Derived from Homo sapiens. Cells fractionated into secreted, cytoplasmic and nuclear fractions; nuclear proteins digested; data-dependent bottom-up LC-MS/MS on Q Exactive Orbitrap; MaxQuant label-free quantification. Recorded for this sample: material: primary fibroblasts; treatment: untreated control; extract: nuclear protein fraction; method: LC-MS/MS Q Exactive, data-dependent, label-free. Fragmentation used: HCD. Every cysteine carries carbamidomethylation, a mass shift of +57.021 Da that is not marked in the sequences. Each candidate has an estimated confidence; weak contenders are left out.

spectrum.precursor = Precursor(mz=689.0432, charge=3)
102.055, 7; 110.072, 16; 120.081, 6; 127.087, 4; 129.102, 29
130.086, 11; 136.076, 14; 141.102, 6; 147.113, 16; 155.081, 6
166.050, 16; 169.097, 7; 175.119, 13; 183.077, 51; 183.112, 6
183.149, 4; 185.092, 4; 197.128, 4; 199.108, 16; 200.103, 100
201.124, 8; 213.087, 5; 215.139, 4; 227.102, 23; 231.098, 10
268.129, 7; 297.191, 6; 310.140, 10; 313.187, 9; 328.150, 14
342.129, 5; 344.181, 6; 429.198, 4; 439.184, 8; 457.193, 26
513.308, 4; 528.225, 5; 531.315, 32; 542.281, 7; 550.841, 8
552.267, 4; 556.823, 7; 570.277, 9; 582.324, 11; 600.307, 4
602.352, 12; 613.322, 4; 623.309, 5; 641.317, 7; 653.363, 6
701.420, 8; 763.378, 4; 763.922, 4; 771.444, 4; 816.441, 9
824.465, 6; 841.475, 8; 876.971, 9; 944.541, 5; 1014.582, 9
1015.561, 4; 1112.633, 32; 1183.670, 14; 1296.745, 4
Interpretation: AQLPETEIAPAKDVAPSTVK
Confidence: 99%
Not ruled out: -
Modifications: none; Error: -1.2 ppm; Explained intensity: 74%; Backbone bonds with an ion: 12 of 19; Protein: Microtubule-associated protein 4 (MAP4, P27816); Species: Homo sapiens
Assignments:
- y1, 147.11
- y5, 531.32
- y6, 602.35
- y7, 701.42
- y8, 816.44
- y9, 944.54
- y11, 1112.63
- y11++, 556.82
- y12, 1183.67
- y13, 1296.75
- y15++, 763.92
- y17++, 876.97
- b2, 200.10
- b3, 313.19
- y1-H2O, 129.10
- y1-NH3, 130.09
- y5-H2O, 513.31
- b2-NH3, 183.08
- b6-NH3, 623.31
- int(AP-CO), 141.10
- int(AP), 169.10
- int(TV-H2O), 183.11
- int(PS), 185.09
- int(PE-CO), 199.11
- int(TV), 201.12
- int(ET-H2O), 213.09
- int(PE), 227.10
- int(ET), 231.10
- int(PAK), 297.19
- int(PET-H2O), 310.14
- int(PET), 328.15
- int(TEI), 344.18
- int(PETE), 457.19
- int(PETEI), 570.28
- int(PAKDVA), 582.32
- int(PETEIA), 641.32
- E immonium, 102.06